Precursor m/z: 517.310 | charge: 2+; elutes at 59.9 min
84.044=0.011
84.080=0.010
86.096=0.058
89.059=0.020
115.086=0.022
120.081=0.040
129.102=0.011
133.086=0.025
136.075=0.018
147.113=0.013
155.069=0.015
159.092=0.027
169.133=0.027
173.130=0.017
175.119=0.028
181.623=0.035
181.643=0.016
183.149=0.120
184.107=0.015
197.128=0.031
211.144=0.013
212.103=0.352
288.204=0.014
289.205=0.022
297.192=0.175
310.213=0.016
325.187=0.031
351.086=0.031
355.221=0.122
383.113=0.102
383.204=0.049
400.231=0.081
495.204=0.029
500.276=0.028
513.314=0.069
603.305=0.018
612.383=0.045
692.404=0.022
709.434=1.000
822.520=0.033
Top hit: GGPLPVLPQR (prob. 0.99)
Chemical formula: C47H80N14O12 | Calculated mass: 1032.6080 Da | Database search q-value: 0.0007 | Measured neutral mass: 1032.605 Da | Cleavage: one end was not made by the enzyme
Identified fragments: immonium Q-NH3 84.04; immonium L/I 86.10; int. PV-CO 169.13; y1 175.12; int. PL-CO 183.15; a3 184.11; int. PV 197.13; int. PL 211.14; b3 212.10; a4 297.19; int. LPV 310.21; b4 325.19; y6++ 355.22; y3-NH3 383.20; y3 400.23; y4 513.31; y5 612.38; y6-NH3 692.40; y6 709.43; y7 822.52

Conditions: The origin of the sample is Arabidopsis thaliana. Sample conditions: genotype: DCS2 overexpression (YFP tag); treatment: immunoprecipitation bait DCS2 (YFP tag). The sample was digested using trypsin. The instrument in this experiment was Orbitrap Fusion; ions were fragmented by HCD.